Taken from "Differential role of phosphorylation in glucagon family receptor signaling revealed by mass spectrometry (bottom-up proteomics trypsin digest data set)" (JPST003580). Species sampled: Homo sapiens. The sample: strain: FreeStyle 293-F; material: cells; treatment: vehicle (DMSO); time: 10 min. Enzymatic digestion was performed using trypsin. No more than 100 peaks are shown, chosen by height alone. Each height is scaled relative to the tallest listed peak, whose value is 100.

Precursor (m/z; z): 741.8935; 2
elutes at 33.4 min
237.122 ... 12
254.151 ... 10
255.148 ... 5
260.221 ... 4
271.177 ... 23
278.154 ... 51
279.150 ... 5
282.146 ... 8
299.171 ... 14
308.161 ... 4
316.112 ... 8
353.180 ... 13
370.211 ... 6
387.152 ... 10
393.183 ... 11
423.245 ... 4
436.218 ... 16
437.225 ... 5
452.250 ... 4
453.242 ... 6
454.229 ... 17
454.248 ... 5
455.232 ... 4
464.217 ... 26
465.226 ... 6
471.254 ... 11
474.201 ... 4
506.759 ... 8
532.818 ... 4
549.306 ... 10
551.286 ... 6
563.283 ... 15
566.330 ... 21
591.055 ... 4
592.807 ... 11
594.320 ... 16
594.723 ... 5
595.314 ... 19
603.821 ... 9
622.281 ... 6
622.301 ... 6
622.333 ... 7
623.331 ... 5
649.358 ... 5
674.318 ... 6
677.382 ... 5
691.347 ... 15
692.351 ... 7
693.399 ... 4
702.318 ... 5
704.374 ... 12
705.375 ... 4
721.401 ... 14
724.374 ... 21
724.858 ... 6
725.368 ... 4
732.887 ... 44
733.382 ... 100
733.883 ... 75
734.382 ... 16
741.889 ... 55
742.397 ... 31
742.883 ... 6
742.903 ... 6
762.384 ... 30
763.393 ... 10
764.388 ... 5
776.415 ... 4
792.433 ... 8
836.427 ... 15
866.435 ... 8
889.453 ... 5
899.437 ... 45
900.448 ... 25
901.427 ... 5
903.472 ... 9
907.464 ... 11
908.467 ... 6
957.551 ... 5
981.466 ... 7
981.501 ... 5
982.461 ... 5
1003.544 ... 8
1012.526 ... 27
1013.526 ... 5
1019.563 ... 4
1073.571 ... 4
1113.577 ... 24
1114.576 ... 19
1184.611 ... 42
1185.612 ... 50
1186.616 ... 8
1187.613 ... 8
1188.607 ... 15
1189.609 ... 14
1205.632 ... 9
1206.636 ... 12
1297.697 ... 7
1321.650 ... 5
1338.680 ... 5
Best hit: [+57.0215]-QIATLHAQVADMK
Confidence: 0.60
Observed mass: 1481.772 Da
Fragment matches: 278.154 [y(2)], 393.183 [y(3)], 464.217 [y(4)], 563.283 [y(5)], 691.347 [y(6)], 762.384 [y(7)], 899.437 [y(8)], 1012.526 [y(9)], 506.759 [y(9)^2], 1113.577 [y(10)], 1184.611 [y(11)], 592.807 [y(11)^2], 1297.697 [y(12)], 649.358 [y(12)^2], 299.171 [b(2)], 370.211 [b(3)], 471.254 [b(4)], 721.401 [b(6)], 792.433 [b(7)], 1019.563 [b(9)], 1205.632 [b(11)], 674.318 [y(6)-17], 282.146 [b(2)-17], 353.180 [b(3)-17], 453.242 [b(4)-18], 454.229 [b(4)-17], 566.330 [b(5)-18], 704.374 [b(6)-17], 903.472 [b(8)-17], 1073.571 [b(10)-17], 1188.607 [b(11)-17], 594.320 [b(11)-18^2], 271.177 [a(2)], 732.887 [precursor-18^2], 733.382 [precursor-17^2], 741.889 [precursor^2], 455.232 [b(4)-17 iso1], 692.351 [y(6) iso1], 705.375 [b(6)-17 iso1], 733.883 [precursor-17^2 iso1], 734.382 [precursor-17^2 iso2], 742.397 [precursor^2 iso1], 742.903 [precursor^2 iso2], 763.393 [y(7) iso1], 900.448 [y(8) iso1], 1013.526 [y(9) iso1], 1114.576 [y(10) iso1], 1185.612 [y(11) iso1], 1186.616 [y(11) iso2], 1187.613 [y(11) iso3], 1189.609 [b(11)-17 iso1], 1206.636 [b(11) iso1]